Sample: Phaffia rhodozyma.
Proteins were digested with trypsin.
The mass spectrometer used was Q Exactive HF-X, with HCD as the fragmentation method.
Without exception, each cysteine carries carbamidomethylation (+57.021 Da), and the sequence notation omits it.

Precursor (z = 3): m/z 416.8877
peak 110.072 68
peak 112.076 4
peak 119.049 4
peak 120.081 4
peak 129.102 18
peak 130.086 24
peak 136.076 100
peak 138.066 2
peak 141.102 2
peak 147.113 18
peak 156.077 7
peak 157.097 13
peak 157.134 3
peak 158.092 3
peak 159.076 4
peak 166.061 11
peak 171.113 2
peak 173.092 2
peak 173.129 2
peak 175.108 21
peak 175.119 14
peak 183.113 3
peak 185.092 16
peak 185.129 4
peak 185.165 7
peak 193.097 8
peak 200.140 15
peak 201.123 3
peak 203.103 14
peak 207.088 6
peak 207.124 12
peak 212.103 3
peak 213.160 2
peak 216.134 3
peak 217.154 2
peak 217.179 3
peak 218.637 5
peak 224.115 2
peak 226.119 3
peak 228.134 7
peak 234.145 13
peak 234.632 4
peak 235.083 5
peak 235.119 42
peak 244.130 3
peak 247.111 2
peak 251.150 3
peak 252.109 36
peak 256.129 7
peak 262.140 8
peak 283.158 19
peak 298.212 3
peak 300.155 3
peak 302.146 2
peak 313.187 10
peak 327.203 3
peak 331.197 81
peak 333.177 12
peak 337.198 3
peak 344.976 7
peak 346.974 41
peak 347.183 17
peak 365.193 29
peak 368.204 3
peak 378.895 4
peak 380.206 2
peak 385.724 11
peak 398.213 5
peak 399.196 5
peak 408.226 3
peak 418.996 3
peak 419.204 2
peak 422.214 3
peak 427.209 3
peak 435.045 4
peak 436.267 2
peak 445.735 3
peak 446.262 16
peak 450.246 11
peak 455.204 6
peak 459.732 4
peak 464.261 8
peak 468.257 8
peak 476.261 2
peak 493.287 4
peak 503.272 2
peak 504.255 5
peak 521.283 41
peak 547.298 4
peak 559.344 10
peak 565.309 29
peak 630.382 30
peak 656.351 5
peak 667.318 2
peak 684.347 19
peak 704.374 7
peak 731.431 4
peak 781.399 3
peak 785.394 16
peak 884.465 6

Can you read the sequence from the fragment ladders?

Neutral precursor mass: 1247.641 Da, from m/z 416.8877 at charge 3+.

From a start of water plus a proton (19.018), the y ions read from the C-terminal end:
y1 147.113: +128.095 = K
y2 234.145: +87.032 = S
y3 331.197: +97.052 = P
y4 468.257: +137.060 = H
y5 565.309: +97.052 = P
y7 785.394: +220.085 = tentatively G + Y, order unknown
y8 884.465: +99.071 = V
Remainder from the last y ion to MH+: 364.18 = a gap (residues unknown)

Reading from the N-terminal end, the b series starts at a proton (1.007):
b2 252.109: +251.102 = tentatively H + N, order unknown
b3 365.193: +113.084 = L/I
b4 464.261: +99.068 = V
b5 521.283: +57.022 = G
b6 684.347: +163.064 = Y
b7 781.399: +97.052 = P

The steps fix <gap 251.102>LVGYPHPSK, where a mass stands for residues that they leave open. L = Leu or Ile.

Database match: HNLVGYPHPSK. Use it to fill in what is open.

The gap of 251.102 is HN, calculated 251.102.
The peptide's calculated mass is 1247.641 Da.

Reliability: 99%
Fragment assignments: 136.076 Imm-Y | 331.197 y3 | 110.072 Imm-H | 235.119 int PH | 521.283 b5 | 252.109 b2 | 365.193 b3 | 565.309 y5 | 130.086 y1-NH3 | 684.347 b6 | 283.158 y5++ | 147.113 y1 | 129.102 y1-H2O | 347.183 b3-H2O | 785.394 y7 | 185.092 int PS | 200.140 int NL-CO | 157.097 y3-H2O++ | 234.145 y2 | 207.124 int PH-CO | 450.246 y4-H2O | 313.187 y3-H2O | 468.257 y4 | 464.261 b4 | 228.134 int NL | 185.165 int LV-CO | 455.204 int GYPH | 884.465 y8 | 235.083 b2-NH3 | 656.351 a6 | 504.255 b5-NH3 | 547.298 y5-H2O | 493.287 a5 | 234.632 y4++ | 459.732 b8++ | 216.134 y2-H2O | 337.198 a3 | 226.119 y4-NH3++ | 327.203 int NLV | 781.399 b7 | 436.267 a4 | 503.272 b5-H2O | 419.204 int PHPS | 213.160 int LV | 224.115 a2 | 667.318 b6-NH3
Likely interfering peptide: TTAILADK [z=2] - 203.103 b2 | 262.140 y2 | 333.177 y3 | 446.262 y4 | 559.344 y5 | 630.382 y6 | 731.431 y7